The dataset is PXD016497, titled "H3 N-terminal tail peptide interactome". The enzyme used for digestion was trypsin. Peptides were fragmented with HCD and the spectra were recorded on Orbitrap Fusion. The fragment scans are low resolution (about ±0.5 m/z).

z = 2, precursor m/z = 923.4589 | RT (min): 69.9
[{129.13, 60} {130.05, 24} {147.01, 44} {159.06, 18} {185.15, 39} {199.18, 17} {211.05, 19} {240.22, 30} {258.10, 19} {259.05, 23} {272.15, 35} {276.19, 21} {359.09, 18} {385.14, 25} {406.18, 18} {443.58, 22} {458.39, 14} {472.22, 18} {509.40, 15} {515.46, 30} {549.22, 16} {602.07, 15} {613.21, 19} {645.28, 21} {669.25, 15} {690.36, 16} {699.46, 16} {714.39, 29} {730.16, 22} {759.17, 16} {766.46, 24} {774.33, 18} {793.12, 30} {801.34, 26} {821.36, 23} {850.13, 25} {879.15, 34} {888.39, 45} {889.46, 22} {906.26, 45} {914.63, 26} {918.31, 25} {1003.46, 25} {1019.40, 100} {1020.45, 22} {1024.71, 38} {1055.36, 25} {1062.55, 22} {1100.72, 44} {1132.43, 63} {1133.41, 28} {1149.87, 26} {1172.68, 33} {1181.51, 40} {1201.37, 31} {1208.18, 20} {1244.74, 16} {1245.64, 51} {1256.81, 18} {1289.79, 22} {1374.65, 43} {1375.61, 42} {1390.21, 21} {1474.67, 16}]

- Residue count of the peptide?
  Its length is 15 residues.

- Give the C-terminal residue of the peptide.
  R, arginine.

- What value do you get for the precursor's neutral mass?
  The expression (m/z − 1.00728) × 2 evaluates to 1844.903 Da.

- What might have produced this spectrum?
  {"KEDVELIMNEMEIPR": 0.99}

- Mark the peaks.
  b2 258.10
y2 272.15
y3 385.14
b4 472.22
y5 645.28
b6 714.39
y6 774.33
y7 888.39
y7 13C 889.46
p-H2O^2 914.63
y8 1019.40
y8 13C 1020.45
y9 1132.43
y9 13C 1133.41
y10 1245.64
y11 1374.65
y11 13C 1375.61

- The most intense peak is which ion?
  The m/z 1019.40 peak is y8, meaning the last 8 residues (MNEMEIPR), charge 1+.

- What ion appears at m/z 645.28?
  Identity of m/z 645.28: y5 - the last 5 residues (MEIPR), charge 1+.

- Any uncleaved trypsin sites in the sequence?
  The enzyme failed to cut after K1, giving a count of 1.